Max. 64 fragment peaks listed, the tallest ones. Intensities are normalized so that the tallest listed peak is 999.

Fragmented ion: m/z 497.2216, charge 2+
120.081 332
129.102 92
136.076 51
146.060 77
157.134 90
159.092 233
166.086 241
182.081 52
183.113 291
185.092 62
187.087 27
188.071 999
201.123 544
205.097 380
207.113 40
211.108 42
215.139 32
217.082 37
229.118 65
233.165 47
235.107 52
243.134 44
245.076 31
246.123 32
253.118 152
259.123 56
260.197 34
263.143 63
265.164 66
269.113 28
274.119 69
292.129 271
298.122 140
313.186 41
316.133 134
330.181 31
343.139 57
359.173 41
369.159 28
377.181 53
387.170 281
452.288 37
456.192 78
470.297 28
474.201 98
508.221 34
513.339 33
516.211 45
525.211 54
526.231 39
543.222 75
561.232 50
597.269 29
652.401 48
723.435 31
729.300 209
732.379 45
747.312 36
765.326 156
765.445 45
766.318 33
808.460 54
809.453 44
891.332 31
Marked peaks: 205.097 is y(1) +W; 292.129 is y(2) +S; 765.326 is y(7); 229.118 is b(2) +EV; 187.087 is y(1)-H2O; 274.119 is y(2)-H2O; 747.312 is y(7)-H2O; 211.108 is b(2)-H2O; 526.231 is b(5)-H2O; 597.269 is b(6)-H2O; 201.123 is a(2); 298.122 is internal-PSM-H2O; 316.133 is internal-PSM; 387.170 is internal-PSMA; 474.201 is internal-PSMAS; 561.232 is internal-PSMASS; 159.092 is imm(W)
Likeliest peptide: EVPSMASSW
Certainty: fairly confident
Other possibilities: none in contention
Modifications: none
Chemical formula: C43H64N10O15S
Monoisotopic mass: 992.4273 Da
Error: +1.3 ppm
Matched intensity: 38%
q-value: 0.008
Source protein: Serine/arginine repetitive matrix protein 2 (SRRM2, Q9UQ35)
Residues: 1297-1305
Stretches of unproven order: E1-V2, P3-S7

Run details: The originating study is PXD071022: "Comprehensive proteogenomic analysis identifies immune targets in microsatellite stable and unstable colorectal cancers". The biological material was derived from Homo sapiens. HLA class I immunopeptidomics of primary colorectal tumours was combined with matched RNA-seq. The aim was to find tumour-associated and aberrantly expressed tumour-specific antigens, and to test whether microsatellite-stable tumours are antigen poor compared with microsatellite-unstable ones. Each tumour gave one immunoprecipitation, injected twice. Conditions of this sample: material: primary tumor tissue (large intestine); clinical group: colorectal adenocarcinoma; extract: HLA class I peptides (W6/32 immunoprecipitation). The experiment did not involve protease digestion of the sample. These spectra were measured on Orbitrap Ascend.